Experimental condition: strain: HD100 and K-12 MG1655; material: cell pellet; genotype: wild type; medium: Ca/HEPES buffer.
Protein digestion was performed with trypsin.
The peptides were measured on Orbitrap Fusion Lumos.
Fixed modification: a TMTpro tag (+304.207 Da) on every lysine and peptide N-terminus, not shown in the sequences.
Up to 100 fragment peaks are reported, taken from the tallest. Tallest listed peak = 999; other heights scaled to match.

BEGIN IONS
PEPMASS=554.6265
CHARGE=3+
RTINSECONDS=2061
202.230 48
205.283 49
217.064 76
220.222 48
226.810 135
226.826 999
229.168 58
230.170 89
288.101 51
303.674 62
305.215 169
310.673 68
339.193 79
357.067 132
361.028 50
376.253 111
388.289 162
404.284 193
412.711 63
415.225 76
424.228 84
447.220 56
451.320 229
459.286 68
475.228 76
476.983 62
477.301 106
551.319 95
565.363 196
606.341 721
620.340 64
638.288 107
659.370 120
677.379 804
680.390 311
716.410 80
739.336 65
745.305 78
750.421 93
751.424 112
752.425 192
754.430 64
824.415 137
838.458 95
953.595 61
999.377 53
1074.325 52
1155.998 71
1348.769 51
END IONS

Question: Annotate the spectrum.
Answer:
- intact tag, 305.22
- b_1, 376.25
- y_1, 451.32
- b_2-H2O, 459.29
- b_2, 477.30
- y_2, 565.36
- b_3, 606.34
- b_4-H2O, 659.37
- b_4, 677.38
- y_3, 680.39
- y_4, 751.42
- b_5, 824.42
- y_5, 838.46

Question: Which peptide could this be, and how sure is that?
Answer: ATEAM[Oxidation]SADNK
Estimated probability: 99%

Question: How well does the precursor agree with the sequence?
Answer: We calculate m/z 554.6269, so the error is -0.6 ppm.